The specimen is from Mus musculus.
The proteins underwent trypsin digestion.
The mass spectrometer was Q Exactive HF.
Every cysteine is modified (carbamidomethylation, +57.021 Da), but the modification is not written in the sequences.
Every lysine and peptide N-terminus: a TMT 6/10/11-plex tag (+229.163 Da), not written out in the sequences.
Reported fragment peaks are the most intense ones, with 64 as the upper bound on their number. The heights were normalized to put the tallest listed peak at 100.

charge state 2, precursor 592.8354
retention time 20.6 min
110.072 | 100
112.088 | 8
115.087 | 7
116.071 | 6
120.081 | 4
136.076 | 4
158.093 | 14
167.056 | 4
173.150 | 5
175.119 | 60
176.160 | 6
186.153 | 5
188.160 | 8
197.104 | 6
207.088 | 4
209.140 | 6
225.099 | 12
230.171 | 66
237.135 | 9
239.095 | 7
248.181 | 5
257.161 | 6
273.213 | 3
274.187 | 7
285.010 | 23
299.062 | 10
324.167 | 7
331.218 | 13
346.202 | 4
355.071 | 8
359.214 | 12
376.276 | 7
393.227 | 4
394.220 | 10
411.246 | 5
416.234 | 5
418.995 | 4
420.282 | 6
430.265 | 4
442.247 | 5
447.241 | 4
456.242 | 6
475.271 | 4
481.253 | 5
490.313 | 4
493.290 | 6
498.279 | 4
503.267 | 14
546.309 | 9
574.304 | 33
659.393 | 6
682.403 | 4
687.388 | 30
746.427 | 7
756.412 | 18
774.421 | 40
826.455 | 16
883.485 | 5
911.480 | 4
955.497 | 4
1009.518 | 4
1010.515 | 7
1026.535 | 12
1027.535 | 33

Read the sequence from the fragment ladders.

The precursor ion at m/z 592.8354 carries charge 2+, so its neutral mass is 1183.656 Da.

y series, C-terminal end first, starting from the mass of water plus a proton (19.018):
y1 175.119: +156.101 = R
y2 274.187: +99.068 = V
y3 411.246: +137.059 = H
y4 498.279: +87.033 = S
y6 682.403: +184.124 = a mass that would fit A + L/I
y8 826.455: +144.052 = a mass that would fit G + S
How far from the last y ion to MH+? 358.21 = E with the terminal +229.16

b series | from N-terminus | start H+ (1.007):
b1 359.214: +358.207 = E with the terminal +229.16
b2 416.234: +57.020 = G
b3 503.267: +87.033 = S
b4 574.304: +71.037 = A
b5 687.388: +113.084 = L/I
b6 774.421: +87.033 = S
b7 911.480: +137.059 = H
Gap between the last b ion and the whole peptide (MH+, less water): 255.17 = a mass that would fit R + V

Peptide: EGSALSHVR | calculated mass: 1183.651 Da. Note that the steps do not separate L from I.

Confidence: 99%
Assignments: imm(H) = 110.072, imm(R-NH3) = 112.088, y1-NH3 = 158.093, y1 = 175.119, int(SH-CO) = 197.104, int(SH-H2O) = 207.088, int(HV-CO) = 209.140, int(SH) = 225.099, tag ion = 230.171, int(HV) = 237.135, y2-NH3 = 257.161, y2 = 274.187, int(SHV) = 324.167, a1 = 331.218, b1 = 359.214, y3-NH3 = 394.220, y3 = 411.246, b2 = 416.234, b7-H2O(2+) = 447.241, b7(2+) = 456.242, a3 = 475.271, y4-NH3 = 481.253, y4 = 498.279, b3 = 503.267, a4 = 546.309, b4 = 574.304, a5 = 659.393, y6 = 682.403, b5 = 687.388, a6 = 746.427, b6-H2O = 756.412, b6 = 774.421, y8 = 826.455, a7 = 883.485, b7 = 911.480